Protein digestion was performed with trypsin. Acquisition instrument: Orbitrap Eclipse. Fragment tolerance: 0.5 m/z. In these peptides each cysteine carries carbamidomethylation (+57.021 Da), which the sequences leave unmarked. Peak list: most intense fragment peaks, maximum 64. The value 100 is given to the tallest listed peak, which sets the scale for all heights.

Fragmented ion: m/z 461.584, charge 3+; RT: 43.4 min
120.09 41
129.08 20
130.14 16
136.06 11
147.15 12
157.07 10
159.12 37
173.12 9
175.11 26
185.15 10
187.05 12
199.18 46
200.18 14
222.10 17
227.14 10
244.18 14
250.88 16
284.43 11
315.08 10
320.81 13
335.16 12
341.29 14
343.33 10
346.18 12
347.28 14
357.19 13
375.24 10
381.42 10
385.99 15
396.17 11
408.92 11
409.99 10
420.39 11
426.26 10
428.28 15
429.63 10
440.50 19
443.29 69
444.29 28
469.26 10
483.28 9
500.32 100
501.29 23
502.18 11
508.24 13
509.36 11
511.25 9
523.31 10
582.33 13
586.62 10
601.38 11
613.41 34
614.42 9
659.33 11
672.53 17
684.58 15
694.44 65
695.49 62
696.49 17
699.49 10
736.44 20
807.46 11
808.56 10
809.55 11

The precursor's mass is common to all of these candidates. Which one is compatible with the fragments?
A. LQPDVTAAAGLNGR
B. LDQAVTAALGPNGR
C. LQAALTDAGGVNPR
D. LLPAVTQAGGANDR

The answer is B, LDQAVTAALGPNGR.

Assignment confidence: 0.99
Explained peaks: y1 = 175.11, y3 = 346.18, y4 = 443.29, y5 = 500.32, y5++ = 250.88, y6 = 613.41, b3 = 357.19, b4 = 428.28, b7 = 699.49, b8++ = 385.99, y4-NH3 = 426.26, y5-NH3 = 483.28, y4 M+1 = 444.29, y5 M+1 = 501.29, y6 M+1 = 614.42